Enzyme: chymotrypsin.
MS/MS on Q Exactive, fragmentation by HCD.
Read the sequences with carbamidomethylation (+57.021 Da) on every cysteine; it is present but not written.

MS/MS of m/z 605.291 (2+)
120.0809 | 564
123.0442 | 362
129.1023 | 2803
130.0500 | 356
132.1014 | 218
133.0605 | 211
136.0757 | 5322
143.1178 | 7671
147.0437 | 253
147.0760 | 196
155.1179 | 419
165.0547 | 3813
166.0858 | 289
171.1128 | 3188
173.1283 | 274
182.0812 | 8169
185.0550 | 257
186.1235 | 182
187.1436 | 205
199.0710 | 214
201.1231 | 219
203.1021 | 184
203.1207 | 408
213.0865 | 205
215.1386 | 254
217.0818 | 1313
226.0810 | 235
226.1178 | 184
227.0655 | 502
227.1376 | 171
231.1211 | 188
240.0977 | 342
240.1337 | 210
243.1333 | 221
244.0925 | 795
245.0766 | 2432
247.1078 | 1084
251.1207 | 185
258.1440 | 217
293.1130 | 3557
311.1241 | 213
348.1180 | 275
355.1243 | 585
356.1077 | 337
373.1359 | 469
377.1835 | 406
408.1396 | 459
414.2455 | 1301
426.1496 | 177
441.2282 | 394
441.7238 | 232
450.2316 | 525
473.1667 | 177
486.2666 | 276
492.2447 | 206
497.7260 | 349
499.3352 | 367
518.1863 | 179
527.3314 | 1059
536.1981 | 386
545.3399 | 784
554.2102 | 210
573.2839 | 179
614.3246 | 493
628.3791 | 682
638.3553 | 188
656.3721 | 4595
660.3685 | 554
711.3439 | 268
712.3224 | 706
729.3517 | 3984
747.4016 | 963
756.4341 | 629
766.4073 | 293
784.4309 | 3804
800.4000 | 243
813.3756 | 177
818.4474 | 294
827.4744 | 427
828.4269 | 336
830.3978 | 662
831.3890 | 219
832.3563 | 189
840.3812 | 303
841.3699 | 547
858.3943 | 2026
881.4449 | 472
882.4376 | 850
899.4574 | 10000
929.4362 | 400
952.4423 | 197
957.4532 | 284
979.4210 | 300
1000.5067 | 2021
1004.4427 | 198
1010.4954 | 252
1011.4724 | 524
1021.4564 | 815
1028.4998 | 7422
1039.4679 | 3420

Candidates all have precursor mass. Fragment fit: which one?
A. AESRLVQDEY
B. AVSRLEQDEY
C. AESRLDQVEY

Option B. Match counts for b and y ions: 9 for A, 15 for B and 6 for C.

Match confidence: confident
Matched peaks: {"y1": 182.0812, "y2": 311.1241, "y3": 426.1496, "y4": 554.2102, "y7": 952.4423, "y8": 1039.4679, "b2": 171.1128, "b3": 258.1440, "b4": 414.2455, "b5": 527.3314, "b6": 656.3721, "b7": 784.4309, "b8": 899.4574, "b8++": 450.2316, "b9": 1028.4998, "y2-H2O": 293.1130, "y3-H2O": 408.1396, "y4-H2O": 536.1981, "y8-H2O": 1021.4564, "b3-H2O": 240.1337, "b6-H2O": 638.3553, "b8-H2O": 881.4449, "b8-NH3": 882.4376, "b8-H2O++": 441.2282, "b8-NH3++": 441.7238, "b9-H2O": 1010.4954, "b9-NH3": 1011.4724, "a2": 143.1178, "a5": 499.3352, "a6": 628.3791, "a7": 756.4341, "a9": 1000.5067, "int(LE-CO)": 215.1386, "int(DE-CO)": 217.0818, "int(DE-H2O)": 227.0655, "int(LE)": 243.1333, "int(QD)": 244.0925, "int(DE)": 245.0766, "int(EQD-H2O)": 355.1243, "int(EQD)": 373.1359, "int(SRLE)": 486.2666, "imm. Y": 136.0757}